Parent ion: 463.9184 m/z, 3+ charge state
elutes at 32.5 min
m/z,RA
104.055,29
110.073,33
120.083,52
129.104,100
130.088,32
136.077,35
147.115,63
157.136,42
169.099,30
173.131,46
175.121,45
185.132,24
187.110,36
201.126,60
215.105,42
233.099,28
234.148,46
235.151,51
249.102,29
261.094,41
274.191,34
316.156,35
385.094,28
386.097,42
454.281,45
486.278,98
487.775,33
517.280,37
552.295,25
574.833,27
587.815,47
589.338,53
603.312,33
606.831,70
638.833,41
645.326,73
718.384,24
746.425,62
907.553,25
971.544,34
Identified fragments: 175.12 y1 +R, 971.54 y8, 486.28 y8++, 603.31 y10++ +SM[+15.9949], 638.83 y11++ +A, 185.13 b2 +IA, 907.55 y8-CH4SO, 454.28 y8-CH4SO++, 606.83 y11-CH4SO++, 157.14 a2, 104.06 imm. M
What it could be:
1. IASM[+15.9949]PPLKDVM[+15.9949]R, fairly confident
Share of listed intensity explained: 28%
Backbone bonds with an ion: 4 of 11
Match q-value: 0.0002
Neutral mass: 1388.733 Da
Stretches of unproven order: S3-M4, P5-M11

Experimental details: Experimental condition: material: bacterial cells; medium: meat simulation medium; time: exponential growth phase. The proteins underwent trypsin digestion. Which instrument and fragmentation? Q Exactive HF-X and HCD.